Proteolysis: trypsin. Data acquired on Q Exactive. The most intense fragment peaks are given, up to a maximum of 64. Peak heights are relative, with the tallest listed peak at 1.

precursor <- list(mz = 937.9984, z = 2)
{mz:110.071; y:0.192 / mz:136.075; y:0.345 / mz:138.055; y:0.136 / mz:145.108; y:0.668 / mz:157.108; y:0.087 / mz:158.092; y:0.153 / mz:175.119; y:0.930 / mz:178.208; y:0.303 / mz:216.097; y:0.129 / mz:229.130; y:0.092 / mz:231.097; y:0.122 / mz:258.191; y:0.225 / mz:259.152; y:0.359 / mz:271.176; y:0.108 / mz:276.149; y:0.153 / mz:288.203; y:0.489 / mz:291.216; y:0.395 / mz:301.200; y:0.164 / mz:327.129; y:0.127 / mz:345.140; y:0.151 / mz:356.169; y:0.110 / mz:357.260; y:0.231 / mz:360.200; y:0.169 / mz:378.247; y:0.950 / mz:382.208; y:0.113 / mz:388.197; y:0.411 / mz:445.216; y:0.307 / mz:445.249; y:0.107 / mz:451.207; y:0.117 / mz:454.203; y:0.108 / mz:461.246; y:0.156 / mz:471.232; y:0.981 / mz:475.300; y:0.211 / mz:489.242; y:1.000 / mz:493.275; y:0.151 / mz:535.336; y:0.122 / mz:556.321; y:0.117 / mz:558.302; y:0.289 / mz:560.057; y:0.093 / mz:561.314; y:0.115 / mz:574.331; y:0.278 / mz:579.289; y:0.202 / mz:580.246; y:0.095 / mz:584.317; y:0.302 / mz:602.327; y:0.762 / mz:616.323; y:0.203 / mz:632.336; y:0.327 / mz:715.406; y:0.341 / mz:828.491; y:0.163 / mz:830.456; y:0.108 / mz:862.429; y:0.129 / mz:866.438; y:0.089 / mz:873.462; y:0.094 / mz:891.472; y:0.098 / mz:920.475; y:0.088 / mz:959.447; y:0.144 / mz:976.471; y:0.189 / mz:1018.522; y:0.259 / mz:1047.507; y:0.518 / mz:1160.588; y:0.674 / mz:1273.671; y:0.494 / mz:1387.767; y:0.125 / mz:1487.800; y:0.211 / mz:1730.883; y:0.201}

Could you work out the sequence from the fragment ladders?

The 2+ precursor ion, m/z 937.9984, has neutral mass 1873.982 Da.

y series, C-terminal residue first, counted from water plus a proton (19.018):
y1 175.119: +156.101 = R
y2 288.203: +113.084 = L/I
y ion 632.336: +344.133 = residues not identified by this step
y ion 862.429: +230.093 = tentatively E + T, or M + V, order unknown
y ion 976.471: +114.042 = N
y ion 1047.507: +71.036 = A
y ion 1160.588: +113.081 = L/I
y ion 1273.671: +113.083 = L/I
y ion 1487.800: +214.129 = tentatively L/I + T, order unknown
Intact peptide (MH+) less the final y ion: 387.19 = tentatively D + Q, or E + N, or G + W, after taking off the terminal +144.10, order unknown

The b ions, taken from the N-terminus, build up from a proton (1.007):
b1 259.152: +258.145 = N with the terminal +144.10
b2 388.197: +129.045 = E
b3 489.242: +101.045 = T
b4 602.327: +113.085 = L/I
b5 715.406: +113.079 = L/I
b6 828.491: +113.085 = L/I

The steps fix (itraq4)-NETLLLAN(230.093 Da)(344.133 Da)LR, where a mass stands for residues that they leave open. Each L may be isoleucine.

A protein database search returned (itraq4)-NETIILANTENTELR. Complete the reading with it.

230.093 Da is TE, whose residues add up to 230.090.
344.133 Da is NTE, whose residues add up to 344.133.
Its calculated mass is 1873.987 Da, and the precursor gives 1873.982.

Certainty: very high
Peak annotations: 145.11 -> cleaved tag; 157.11 -> y1-H2O; 158.09 -> y1-NH3; 175.12 -> y1; 216.10 -> internal NT; 231.10 -> internal ET; 259.15 -> b1; 271.18 -> y2-NH3; 288.20 -> y2; 327.13 -> internal NTE-H2O; 345.14 -> internal NTE; 360.20 -> a2; 388.20 -> b2; 461.25 -> a3; 471.23 -> b3-H2O; 489.24 -> b3; 574.33 -> a4; 584.32 -> b4-H2O; 602.33 -> b4; 632.34 -> y5; 715.41 -> b5; 828.49 -> b6; 862.43 -> y7; 959.45 -> y8-NH3; 976.47 -> y8; 1047.51 -> y9; 1160.59 -> y10; 1273.67 -> y11; 1487.80 -> y13